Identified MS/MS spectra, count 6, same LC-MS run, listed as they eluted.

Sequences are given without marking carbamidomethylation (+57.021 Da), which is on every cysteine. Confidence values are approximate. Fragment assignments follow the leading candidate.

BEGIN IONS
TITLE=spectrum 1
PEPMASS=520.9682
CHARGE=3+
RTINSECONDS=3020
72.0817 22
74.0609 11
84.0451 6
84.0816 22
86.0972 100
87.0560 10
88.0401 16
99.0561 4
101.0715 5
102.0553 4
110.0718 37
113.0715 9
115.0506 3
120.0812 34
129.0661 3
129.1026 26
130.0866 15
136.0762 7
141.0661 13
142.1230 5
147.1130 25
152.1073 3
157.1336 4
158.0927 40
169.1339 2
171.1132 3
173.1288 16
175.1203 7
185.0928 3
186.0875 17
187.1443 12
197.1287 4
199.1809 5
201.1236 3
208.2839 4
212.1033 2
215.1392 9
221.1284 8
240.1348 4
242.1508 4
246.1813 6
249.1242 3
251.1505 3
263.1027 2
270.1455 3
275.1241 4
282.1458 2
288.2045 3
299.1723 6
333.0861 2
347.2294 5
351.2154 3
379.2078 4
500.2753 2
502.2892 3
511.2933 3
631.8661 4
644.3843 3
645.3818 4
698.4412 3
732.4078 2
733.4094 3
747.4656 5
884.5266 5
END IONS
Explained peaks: V immonium = 72.0817, y1^2 = 74.0609, K-NH3 immonium = 84.0816, L/I immonium = 86.0972, a1 = 87.0560, internal GA-CO = 101.0715, H immonium = 110.0718, internal GA = 129.0661, y1-H2O = 129.1026, y1-NH3 = 130.0866, y1 = 147.1130, a2 = 158.0927, internal LG = 171.1132, internal IS-CO = 173.1288, b2 = 186.0875, internal IS = 201.1236, y4-NH3^2 = 215.1392, internal ALG = 242.1508, y2 = 246.1813, internal IH = 251.1505, internal HH = 275.1241, b3-NH3 = 282.1458, b3 = 299.1723, y3 = 347.2294, internal GAIH = 379.2078, y9-H2O^2 = 502.2892, y9^2 = 511.2933, y12^2 = 631.8661, y7 = 747.4656, y8 = 884.5266
Top hit: NALGAIHHTISVTVK
Confidence: 0.99
Alternatives: nothing close

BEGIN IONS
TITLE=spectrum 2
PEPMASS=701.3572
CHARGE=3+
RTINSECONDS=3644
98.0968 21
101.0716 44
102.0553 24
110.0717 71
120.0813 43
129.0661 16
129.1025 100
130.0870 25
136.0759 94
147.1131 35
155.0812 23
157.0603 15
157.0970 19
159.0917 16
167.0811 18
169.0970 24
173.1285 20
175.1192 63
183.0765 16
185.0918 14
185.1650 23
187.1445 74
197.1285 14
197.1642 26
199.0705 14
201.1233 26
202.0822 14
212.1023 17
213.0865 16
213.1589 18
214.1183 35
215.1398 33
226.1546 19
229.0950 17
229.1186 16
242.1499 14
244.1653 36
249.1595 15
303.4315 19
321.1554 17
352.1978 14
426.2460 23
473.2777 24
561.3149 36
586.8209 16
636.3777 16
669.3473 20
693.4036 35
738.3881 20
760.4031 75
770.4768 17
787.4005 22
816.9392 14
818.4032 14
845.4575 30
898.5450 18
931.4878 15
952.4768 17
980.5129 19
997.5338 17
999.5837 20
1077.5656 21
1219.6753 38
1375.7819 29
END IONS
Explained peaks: E immonium = 102.0553, y1 = 175.1192, y3-NH3 = 352.1978, y4 = 426.2460, y6 = 636.3777, y7 = 693.4036, b7 = 738.3881, y10 = 980.5129, y11 = 1077.5656
Top hit: AADRLPNLSSPSAEGPLGPPR
Confidence: 0.90
Alternatives: nothing close

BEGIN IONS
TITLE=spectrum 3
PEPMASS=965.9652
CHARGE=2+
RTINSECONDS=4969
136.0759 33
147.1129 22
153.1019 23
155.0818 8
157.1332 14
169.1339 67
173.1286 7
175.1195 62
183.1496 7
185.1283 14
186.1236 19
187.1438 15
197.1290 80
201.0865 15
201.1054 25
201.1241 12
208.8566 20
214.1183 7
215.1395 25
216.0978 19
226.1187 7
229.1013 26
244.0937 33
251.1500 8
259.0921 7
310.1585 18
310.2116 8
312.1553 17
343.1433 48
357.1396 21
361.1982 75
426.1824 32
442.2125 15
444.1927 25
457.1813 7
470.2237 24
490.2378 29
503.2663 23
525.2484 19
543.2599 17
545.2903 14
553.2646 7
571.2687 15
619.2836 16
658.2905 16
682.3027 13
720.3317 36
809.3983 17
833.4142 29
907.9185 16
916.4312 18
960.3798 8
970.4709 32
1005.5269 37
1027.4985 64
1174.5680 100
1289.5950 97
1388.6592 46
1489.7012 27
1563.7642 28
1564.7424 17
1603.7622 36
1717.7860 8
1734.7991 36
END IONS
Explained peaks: a2 = 169.1339, internal TV-CO = 173.1286, y1 = 175.1195, internal IT-CO = 187.1438, b2 = 197.1290, internal PM-CO = 201.1054, internal TV = 201.1241, internal IT = 215.1395, internal NT = 216.0978, internal PM = 229.1013, internal HI = 251.1500, internal EE = 259.0921, b3-H2O = 310.1585, internal PMN = 343.1433, y2 = 361.1982, b4 = 442.2125, internal PMNT = 444.1927, internal DFGH = 457.1813, y3 = 490.2378, b5-H2O = 525.2484, b5 = 543.2599, y4 = 619.2836, internal PMNTVD = 658.2905, y5 = 720.3317, y6 = 833.4142, y15-NH3^2 = 907.9185, y15^2 = 916.4312, y7 = 970.4709, y8 = 1027.4985, y9 = 1174.5680, y10 = 1289.5950, y11 = 1388.6592, y12 = 1489.7012, y13 = 1603.7622, y14-NH3 = 1717.7860, y14 = 1734.7991
Top hit: VPMNTVDFGHITEEWR
Confidence: 0.99
Alternatives: nothing close

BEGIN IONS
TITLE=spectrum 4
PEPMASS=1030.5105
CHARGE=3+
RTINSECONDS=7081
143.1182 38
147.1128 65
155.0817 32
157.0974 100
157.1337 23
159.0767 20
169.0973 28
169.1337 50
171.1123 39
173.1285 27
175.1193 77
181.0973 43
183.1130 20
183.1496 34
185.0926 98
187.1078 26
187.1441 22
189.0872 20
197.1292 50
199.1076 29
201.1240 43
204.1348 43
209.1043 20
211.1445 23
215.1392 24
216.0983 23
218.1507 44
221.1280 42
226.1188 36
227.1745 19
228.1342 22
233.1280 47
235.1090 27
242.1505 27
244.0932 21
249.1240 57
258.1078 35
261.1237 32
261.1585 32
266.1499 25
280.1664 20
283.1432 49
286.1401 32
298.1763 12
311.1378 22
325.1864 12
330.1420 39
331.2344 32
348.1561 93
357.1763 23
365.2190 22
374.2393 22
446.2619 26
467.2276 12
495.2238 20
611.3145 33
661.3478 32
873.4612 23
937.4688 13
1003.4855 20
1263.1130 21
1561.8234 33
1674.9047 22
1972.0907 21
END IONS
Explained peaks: y1 = 147.1128, a2 = 157.0974, b2 = 185.0926, y2-NH3 = 201.1240, y2 = 218.1507, internal PTV-H2O = 280.1664, internal SPT = 286.1401, internal PTV = 298.1763, b3-H2O = 330.1420, y3 = 331.2344, b3 = 348.1561, y4 = 446.2619, a4 = 467.2276, b4 = 495.2238, y14 = 1561.8234, y15 = 1674.9047, y18 = 1972.0907
Top hit: SPYFSGSSAFSPTVLSSDKETIEIIDLAK
Confidence: 0.90
Alternatives: nothing close

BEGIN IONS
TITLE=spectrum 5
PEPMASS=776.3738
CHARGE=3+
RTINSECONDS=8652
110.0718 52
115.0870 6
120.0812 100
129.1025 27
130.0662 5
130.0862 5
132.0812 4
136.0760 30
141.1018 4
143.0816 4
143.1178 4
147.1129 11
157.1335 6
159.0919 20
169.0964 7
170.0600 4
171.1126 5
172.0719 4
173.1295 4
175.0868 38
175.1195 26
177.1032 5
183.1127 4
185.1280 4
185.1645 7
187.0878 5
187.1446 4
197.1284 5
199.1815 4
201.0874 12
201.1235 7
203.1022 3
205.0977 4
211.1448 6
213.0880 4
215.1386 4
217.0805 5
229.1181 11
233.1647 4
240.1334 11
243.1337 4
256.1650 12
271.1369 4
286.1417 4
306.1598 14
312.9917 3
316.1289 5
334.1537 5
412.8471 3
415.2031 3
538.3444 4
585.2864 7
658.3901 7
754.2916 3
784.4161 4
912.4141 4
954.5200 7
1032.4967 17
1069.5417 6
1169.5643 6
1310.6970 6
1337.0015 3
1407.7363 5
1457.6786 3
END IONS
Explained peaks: H immonium = 110.0718, a2 = 115.0870, F immonium = 120.0812, b2 = 143.0816, y1 = 175.1195, internal PAA = 240.1334, b3 = 256.1650, internal AVD = 286.1417, y4 = 538.3444, y6 = 784.4161, y8 = 954.5200, y9 = 1069.5417, y12 = 1310.6970, y13 = 1407.7363
Top hit: AALADDFDTPAAVDAVMDLIHR
Confidence: 0.90
Alternatives: nothing close

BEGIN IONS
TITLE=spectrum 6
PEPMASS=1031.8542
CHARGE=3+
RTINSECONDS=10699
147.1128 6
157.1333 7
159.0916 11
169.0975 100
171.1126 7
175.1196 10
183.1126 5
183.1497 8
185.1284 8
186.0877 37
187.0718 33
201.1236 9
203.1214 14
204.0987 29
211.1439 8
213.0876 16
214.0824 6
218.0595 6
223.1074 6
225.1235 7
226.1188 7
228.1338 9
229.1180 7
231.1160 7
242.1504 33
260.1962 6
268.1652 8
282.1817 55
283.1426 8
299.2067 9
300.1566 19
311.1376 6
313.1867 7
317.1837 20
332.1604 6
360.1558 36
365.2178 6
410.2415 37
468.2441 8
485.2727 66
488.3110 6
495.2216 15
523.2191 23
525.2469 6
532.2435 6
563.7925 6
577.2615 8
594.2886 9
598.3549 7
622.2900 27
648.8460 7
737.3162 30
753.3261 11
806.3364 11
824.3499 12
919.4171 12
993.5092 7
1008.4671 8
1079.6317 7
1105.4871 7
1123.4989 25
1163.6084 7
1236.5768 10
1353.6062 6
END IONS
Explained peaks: y1 = 147.1128, b2 = 187.0718, y2 = 260.1962, b3 = 300.1566, y4 = 488.3110, b5 = 577.2615, y9 = 993.5092, y11 = 1163.6084
Top hit: ADLNYIGLDGNIGCLVNGAGLAMATMDIIK
Confidence: 0.90
Alternatives: nothing close

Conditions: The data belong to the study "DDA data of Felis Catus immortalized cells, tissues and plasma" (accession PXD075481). The biological source of the sample is Felis catus. Resource study building a PeptideAtlas of the domestic cat proteome from immortalized feline cell lines, several tissues and serum using DDA proteomics. Tissues come from a single healthy cat, acquired as technical replicate runs; the aim is identification coverage, not comparison between groups. Conditions of this sample: material: brain tissue; health: healthy. Proteins were subjected to digestion with trypsin. Instrument: Q Exactive HF; fragmentation: HCD.